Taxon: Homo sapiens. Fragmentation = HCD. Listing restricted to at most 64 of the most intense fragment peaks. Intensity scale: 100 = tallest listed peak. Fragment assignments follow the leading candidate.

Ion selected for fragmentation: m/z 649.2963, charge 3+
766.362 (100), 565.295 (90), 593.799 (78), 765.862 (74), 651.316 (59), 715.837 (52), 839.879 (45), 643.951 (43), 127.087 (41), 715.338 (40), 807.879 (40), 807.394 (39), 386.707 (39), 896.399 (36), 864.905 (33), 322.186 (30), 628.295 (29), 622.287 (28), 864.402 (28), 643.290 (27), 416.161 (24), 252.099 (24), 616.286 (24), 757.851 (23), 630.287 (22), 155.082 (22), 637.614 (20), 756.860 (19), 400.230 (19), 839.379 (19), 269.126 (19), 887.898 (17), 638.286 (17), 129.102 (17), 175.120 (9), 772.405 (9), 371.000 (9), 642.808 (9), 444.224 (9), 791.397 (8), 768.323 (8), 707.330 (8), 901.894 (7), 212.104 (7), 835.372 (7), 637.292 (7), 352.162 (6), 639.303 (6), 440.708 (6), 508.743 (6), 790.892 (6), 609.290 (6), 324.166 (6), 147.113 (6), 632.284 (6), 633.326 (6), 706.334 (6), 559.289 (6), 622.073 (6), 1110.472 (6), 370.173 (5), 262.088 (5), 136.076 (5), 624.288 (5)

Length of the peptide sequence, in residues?
17 residues.

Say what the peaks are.
a(2) at 127.09 | b(2) at 155.08 | y(1) at 175.12 | b(3)-NH3 at 252.10 | b(3) at 269.13 | y(5)²⁺ at 322.19 | b(4)-CH4SO at 352.16 | y(6)²⁺ at 386.71 | y(3) at 400.23 | b(4) at 416.16 | y(7)²⁺ at 444.22 | y(8)²⁺ at 508.74 | y(10)²⁺ at 593.80 | y(16)³⁺ at 630.29 | p-H2O³⁺ at 643.29 | y(12)-H2O²⁺ at 706.33 | y(12)²⁺ at 715.34 | y(12)²⁺ iso1 at 715.84 | y(13)-H2O²⁺ at 756.86 | y(13)²⁺ at 765.86 | y(13)²⁺ iso1 at 766.36 | y(6) at 772.41 | y(14)²⁺ at 839.38 | y(15)-CH4SO²⁺ at 864.40 | y(15)-CH4SO²⁺ iso1 at 864.91 | y(15)-NH3²⁺ at 887.90 | y(15)²⁺ at 896.40 | b(11)-CH4SO at 1110.47

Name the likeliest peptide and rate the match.
GPNM(ox)TENGLEDESRPQR
Estimated probability: 99%